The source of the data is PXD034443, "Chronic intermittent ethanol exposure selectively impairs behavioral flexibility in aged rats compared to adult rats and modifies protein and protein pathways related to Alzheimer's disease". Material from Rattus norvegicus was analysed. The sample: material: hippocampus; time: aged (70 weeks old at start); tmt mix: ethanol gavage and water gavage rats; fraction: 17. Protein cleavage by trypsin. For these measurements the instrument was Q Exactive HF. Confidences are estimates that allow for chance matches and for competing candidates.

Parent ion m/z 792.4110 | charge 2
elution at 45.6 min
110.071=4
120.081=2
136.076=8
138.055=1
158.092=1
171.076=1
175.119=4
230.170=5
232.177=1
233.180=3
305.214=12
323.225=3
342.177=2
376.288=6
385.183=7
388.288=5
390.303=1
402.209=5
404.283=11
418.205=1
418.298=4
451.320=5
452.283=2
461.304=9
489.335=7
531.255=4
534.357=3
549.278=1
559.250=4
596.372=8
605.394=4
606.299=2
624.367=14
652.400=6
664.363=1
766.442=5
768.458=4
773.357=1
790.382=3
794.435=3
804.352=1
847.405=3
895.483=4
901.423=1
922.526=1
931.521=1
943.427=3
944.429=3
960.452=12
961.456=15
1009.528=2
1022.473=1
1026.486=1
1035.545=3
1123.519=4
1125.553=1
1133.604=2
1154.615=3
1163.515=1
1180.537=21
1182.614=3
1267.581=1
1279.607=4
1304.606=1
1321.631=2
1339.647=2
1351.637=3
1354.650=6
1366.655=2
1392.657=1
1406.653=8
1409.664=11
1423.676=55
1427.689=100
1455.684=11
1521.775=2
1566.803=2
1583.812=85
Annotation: y1 +R at 175.119, y4 +P(ox)GG at 402.209, y5 +F at 549.278, y6 +G at 606.299, y8 +PS at 790.382, y9 +G at 847.405, y10 +P(ox) at 960.452, y11 +Y at 1123.519, y12 +G at 1180.537, b1 +(tmtpro)-V at 404.283, b2 +G at 461.304, b3 +Y at 624.367, b5 +P(ox)G at 794.435, b8 +PSG at 1035.545, b9 +F at 1182.614, y1-NH3 at 158.092, y4-NH3 at 385.183, y8-NH3 at 773.357, y10-NH3 at 943.427, y12-NH3 at 1163.515, a1 at 376.288, a3 at 596.372, a5 at 766.442, a9 at 1154.615, prec at 1583.812, internal-P(ox)GPSGF at 559.250, immonium F at 120.081, immonium Y at 136.076, intact tag at 305.214, y10-NH3 isotope at 944.429
Match: (tmtpro)-VGYP(ox)GPSGFP(ox)GGR [0.75]; alternatively anything else [0.25]